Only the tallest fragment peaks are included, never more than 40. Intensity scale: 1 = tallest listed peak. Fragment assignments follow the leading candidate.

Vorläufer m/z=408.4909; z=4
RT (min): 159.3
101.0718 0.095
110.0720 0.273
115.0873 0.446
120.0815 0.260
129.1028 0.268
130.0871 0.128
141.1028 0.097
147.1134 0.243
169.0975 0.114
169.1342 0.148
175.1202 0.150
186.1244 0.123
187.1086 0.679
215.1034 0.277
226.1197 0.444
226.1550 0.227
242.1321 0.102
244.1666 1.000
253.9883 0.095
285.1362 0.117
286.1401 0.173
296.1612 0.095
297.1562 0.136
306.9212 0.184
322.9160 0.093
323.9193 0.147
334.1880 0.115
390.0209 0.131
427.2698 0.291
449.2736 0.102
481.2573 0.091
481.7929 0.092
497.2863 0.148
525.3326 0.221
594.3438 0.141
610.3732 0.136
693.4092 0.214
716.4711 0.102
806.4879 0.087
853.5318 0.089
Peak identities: 101.0718 is Imm-Q | 110.0720 is Imm-H | 120.0815 is Imm-F | 129.1028 is y1-H2O | 130.0871 is y1-NH3 | 141.1028 is internal-AP-CO | 147.1134 is y1 | 169.0975 is internal-AP | 187.1086 is a2 | 215.1034 is b2 | 226.1197 is internal-PQ | 226.1550 is y2-H2O | 244.1666 is y2 | 285.1362 is internal-HF | 286.1401 is b3 | 297.1562 is internal-APQ | 334.1880 is internal-PVH | 427.2698 is y7 2+ | 449.2736 is y12 3+ | 481.2573 is internal-PVHF | 497.2863 is internal-VHFL | 525.3326 is y9 2+ | 594.3438 is internal-PVHFL | 693.4092 is internal-PVHFLV | 716.4711 is y6 | 853.5318 is y7
Peptide call: DVAPQAPVHFLVIPK
Confidence in the match: confident, 99%
Modifications: none | Formula: C78H123N19O19 | Theoretical neutral mass: 1629.9243 Da | Cleavages seen: 7 of 14 | Species: Homo sapiens

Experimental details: The origin of the sample is Homo sapiens. The sample: material: colorectal tissue, microdissected cells (FFPE); clinical group: adenoma. Proteins were subjected to digestion with trypsin. Fragment ions were generated by HCD.